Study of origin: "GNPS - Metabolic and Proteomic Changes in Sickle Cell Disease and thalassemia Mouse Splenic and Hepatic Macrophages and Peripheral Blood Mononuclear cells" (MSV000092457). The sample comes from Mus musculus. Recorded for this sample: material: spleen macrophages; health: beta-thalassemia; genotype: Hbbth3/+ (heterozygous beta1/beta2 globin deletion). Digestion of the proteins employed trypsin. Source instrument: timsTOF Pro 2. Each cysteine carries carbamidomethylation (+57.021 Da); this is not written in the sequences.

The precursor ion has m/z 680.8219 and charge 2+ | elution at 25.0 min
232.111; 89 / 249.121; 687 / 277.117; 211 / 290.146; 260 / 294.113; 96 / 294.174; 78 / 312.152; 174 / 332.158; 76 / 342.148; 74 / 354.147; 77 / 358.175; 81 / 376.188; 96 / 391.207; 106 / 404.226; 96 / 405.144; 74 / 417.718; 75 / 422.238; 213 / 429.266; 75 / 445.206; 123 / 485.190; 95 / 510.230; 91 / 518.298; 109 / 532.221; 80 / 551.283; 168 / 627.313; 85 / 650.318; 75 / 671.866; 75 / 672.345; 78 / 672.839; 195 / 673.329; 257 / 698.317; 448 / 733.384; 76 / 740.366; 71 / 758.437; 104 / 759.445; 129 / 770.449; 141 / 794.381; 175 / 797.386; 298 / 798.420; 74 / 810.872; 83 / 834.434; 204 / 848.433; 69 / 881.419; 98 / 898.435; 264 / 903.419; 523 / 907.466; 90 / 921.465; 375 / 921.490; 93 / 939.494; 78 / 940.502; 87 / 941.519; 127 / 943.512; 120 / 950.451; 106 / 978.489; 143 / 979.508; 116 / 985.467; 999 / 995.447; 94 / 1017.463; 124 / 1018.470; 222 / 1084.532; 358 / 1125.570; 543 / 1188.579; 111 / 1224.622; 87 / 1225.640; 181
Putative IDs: {"EFVSTVM(ox)EQFK": "99%"}
Mods: oxidation on M7
Chemical formula: C61H93N13O20S
Precursor error: -6.5 ppm
Intensity explained: 44%
Bond coverage: 7 of 10
Observed mass: 1359.629 Da
Fragment annotation:
  422.24 y3
  551.28 y4
  698.32 y5
  797.39 y6
  898.44 y7
  985.47 y8
  1084.53 y9
  277.12 b2
  376.19 b3
  404.23 y3-H2O
  733.38 y6-CH4SO
  834.43 y7-CH4SO
  921.47 y8-CH4SO
  358.18 b3-H2O
  445.21 b4-H2O
  249.12 a2
  405.14 internal M(ox)EQ